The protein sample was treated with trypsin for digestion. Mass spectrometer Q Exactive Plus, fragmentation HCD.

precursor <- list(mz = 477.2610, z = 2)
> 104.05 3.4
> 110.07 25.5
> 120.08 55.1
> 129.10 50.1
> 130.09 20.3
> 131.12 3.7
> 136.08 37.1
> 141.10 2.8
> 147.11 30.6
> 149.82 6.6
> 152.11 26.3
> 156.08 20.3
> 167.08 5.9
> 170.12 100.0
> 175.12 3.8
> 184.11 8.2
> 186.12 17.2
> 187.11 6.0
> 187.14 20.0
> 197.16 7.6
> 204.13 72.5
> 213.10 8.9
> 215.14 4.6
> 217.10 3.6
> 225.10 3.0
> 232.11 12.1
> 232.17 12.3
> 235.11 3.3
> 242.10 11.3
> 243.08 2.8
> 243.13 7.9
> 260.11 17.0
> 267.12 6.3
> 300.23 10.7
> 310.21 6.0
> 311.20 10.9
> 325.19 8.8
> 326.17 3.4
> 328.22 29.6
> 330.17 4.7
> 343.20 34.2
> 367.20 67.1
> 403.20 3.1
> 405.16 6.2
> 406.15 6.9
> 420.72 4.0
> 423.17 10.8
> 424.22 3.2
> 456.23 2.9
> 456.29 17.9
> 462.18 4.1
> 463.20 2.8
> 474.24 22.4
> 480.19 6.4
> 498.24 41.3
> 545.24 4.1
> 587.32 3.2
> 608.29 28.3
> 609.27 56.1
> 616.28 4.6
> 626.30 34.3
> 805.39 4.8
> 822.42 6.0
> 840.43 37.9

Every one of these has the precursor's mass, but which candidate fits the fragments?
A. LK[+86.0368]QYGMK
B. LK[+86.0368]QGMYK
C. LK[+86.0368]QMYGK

Pick C, LK[+86.0368]QMYGK. Series b and y, matched ions: 7 for A, 7 for B and 10 for C.

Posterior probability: 90%
Labelled peaks: y2 = 204.13, y3 = 367.20, y5-NH3 = 609.27, y1-H2O = 129.10, y4 = 498.24, y6 = 840.43, imm(Y) = 136.08, y5 = 626.30, int. K[+86.0368]Q = 343.20, y1 = 147.11, b2 = 328.22, int. K[+86.0368]QM = 474.24, y1-NH3 = 130.09, b3 = 456.29, y2-H2O = 186.12, int. QM = 260.11, int. QM-CO = 232.11, b2-NH3 = 311.20, int. QMY = 423.17, a2 = 300.23, int. QMYG = 480.19, b2-H2O = 310.21, y2-NH3 = 187.11, y6++ = 420.72, imm(M) = 104.05, b4 = 587.32